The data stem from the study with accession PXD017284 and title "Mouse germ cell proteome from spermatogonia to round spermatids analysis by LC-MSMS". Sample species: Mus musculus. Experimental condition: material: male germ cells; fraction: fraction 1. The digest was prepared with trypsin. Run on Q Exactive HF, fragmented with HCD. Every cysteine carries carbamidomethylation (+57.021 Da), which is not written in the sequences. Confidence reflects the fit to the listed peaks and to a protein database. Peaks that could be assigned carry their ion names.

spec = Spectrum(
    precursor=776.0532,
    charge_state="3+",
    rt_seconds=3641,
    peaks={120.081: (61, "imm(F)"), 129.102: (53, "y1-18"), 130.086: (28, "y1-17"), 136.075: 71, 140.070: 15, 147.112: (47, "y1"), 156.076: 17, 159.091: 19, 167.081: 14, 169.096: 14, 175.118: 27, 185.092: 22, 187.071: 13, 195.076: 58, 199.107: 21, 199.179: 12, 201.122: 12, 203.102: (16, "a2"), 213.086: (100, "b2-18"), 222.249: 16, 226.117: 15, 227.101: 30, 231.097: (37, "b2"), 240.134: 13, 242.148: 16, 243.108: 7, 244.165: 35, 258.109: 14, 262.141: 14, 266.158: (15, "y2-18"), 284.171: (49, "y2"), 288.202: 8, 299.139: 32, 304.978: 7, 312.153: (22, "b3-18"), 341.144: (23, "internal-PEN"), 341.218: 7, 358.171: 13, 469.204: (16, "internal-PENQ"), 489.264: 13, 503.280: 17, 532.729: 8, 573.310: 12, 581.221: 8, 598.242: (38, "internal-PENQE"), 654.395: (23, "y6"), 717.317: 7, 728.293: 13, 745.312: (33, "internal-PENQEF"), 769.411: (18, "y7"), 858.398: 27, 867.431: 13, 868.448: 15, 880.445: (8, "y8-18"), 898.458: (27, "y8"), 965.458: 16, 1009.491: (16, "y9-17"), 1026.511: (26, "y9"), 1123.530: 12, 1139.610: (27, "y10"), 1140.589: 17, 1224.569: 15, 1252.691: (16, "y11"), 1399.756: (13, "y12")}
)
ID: ETVPENQEFILQEDGTLVHK
Match probability: 0.99
Close rivals: none close
Monoisotopic mass: 2325.1489 Da; Precursor mass error: -4.8 ppm; Backbone bonds with an ion: 10 of 19; Source protein: Polypeptide N-acetylgalactosaminyltransferase 12 (Galnt12, Q8BGT9); Residues: 518-537; Species: Mus musculus; Measured neutral mass: 2325.138 Da